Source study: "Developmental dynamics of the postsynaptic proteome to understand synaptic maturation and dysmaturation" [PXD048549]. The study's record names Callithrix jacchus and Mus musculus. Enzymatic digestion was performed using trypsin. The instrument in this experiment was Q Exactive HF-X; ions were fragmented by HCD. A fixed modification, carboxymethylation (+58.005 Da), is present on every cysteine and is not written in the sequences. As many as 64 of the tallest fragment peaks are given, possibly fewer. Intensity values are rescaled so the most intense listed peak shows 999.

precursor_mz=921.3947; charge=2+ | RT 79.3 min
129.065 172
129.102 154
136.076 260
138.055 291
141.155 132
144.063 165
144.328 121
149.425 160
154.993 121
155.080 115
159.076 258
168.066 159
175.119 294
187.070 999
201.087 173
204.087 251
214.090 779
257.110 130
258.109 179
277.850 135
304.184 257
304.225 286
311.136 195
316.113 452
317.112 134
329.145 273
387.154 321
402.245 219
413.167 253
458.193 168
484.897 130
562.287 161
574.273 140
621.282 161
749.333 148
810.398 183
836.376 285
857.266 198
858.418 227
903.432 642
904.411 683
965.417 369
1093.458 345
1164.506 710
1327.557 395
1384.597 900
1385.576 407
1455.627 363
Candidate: GEEAAGYAQESQREETS [0.99]
Mods: none
Elemental formula: C73H112N22O34
Mass error: +2.0 ppm
Explained intensity: 51%
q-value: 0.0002
Protein: CaM kinase-like vesicle-associated protein (CAMKV, F7IHW8)
Protein positions: 482-498
Annotated peaks: b2 (187.07), y12 (1384.60), y10 (1164.51), b3 (316.11), y11 (1327.56), y8 (965.42), y13 (1455.63), b11 (1093.46), b4 (387.15), y7 (836.38), int(AQE) (329.15), Y immonium (136.08), a2 (159.08), int(AQE-H2O) (311.14), int(QE) (258.11), int(EA) (201.09), int(AG) (129.07), b5 (458.19), y5 (621.28), y6 (749.33)